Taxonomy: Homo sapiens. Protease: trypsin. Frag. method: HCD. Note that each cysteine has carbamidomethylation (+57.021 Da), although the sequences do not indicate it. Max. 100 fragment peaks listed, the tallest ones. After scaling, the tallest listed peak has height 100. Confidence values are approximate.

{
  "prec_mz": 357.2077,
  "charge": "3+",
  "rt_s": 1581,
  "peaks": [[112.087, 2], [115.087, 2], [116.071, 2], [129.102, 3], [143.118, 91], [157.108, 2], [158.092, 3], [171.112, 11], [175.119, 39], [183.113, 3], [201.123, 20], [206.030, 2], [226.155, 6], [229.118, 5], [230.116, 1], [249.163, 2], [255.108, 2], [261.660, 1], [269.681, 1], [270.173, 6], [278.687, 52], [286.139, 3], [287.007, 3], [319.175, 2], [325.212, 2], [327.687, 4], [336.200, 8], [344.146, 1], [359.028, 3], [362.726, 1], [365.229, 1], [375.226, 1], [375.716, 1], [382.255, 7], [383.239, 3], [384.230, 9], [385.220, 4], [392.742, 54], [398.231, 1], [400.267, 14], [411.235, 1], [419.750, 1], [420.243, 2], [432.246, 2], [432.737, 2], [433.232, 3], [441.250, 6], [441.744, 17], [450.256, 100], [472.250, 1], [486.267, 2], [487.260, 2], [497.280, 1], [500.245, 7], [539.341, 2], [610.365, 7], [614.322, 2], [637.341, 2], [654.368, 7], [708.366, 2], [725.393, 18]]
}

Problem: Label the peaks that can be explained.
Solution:
- immonium R-NH3, 112.09
- a2, 143.12
- y1-H2O, 157.11
- y1-NH3, 158.09
- b2, 171.11
- y1, 175.12
- int(LD-CO), 201.12
- int(PK), 226.16
- int(LD), 229.12
- y4-NH3++, 270.17
- y4++, 278.69
- b3, 286.14
- y5-NH3++, 327.69
- y5++, 336.20
- int(DLD), 344.15
- y3-H2O, 382.26
- y3-NH3, 383.24
- y6-NH3++, 384.23
- int(LDR), 385.22
- y6++, 392.74
- y3, 400.27
- y7-H2O++, 441.25
- y7-NH3++, 441.74
- y7++, 450.26
- int(DRPK), 497.28
- int(DLDR), 500.25
- y4-NH3, 539.34
- y5-NH3, 654.37

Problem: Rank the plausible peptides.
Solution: GLDLDRPKR, 99%

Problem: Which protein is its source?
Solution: Ventral anterior homeobox 1 (VAX1, Q5SQQ9), residues 94 to 102 (not unique: other genes encoding it, 1).